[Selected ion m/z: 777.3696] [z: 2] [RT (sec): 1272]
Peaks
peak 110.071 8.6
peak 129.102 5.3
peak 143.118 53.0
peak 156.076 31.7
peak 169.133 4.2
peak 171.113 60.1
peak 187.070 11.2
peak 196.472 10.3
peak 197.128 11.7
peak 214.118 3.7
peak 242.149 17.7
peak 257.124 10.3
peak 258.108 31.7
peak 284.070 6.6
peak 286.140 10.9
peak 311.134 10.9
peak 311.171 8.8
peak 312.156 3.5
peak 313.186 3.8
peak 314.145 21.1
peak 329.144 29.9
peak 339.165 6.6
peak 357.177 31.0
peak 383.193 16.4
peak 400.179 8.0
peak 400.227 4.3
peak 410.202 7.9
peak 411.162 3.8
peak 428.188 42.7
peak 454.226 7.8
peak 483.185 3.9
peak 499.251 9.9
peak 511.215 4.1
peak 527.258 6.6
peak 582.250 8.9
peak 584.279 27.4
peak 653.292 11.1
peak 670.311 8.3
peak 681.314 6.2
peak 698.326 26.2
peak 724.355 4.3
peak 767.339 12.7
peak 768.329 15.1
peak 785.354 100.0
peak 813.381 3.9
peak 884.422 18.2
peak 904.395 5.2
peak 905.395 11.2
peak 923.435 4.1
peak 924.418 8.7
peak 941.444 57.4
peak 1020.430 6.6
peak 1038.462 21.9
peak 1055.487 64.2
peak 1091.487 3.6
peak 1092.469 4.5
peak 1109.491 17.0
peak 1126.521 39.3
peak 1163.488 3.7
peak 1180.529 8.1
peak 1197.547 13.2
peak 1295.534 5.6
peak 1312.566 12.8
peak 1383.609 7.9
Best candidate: AVADAANGVSNGVNGTH
Conf.: very high
Modified residues: none
Share of listed intensity explained: 82%
Backbone bonds with an ion: 15 of 16
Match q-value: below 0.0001
Source protein: cystathionine gamma-lyase (SMACR_04891, A0A8S8ZFC4)
Location: 401-417
Residues whose order the peaks leave open: A1-V2
Ion assignments:
imm. H: 110.071
a(2): 143.118
y(1): 156.076
b(2): 171.113
AD internal: 187.070
VN internal: 214.118
b(3): 242.149
y(2): 257.124
ADA internal: 258.108
VAD internal: 286.140
y(3): 314.145
ADAA internal: 329.144
b(4)-H2O: 339.165
b(4): 357.177
b(5)-H2O: 410.202
y(4)-NH3: 411.162
y(4): 428.188
b(6): 499.251
y(5): 527.258
y(6): 584.279
b(8)-NH3: 653.292
b(8): 670.311
y(7): 698.326
y(8)-H2O: 767.339
y(8)-NH3: 768.329
y(8): 785.354
y(9): 884.422
y(10)-H2O: 923.435
y(10)-NH3: 924.418
y(10): 941.444
y(11)-NH3: 1038.462
y(11): 1055.487
y(12)-NH3: 1109.491
y(12): 1126.521
y(13)-NH3: 1180.529
y(13): 1197.547
y(15): 1383.609

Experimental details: Sample species: Sordaria macrospora. Sample details: strain: R19027 (wild type); genotype: wild type; genome: PRJNA391581; material: mycelium; time: 7 days; medium: BMM liquid medium; method: trypsin digestion, pH 8. Proteolytic enzyme: trypsin.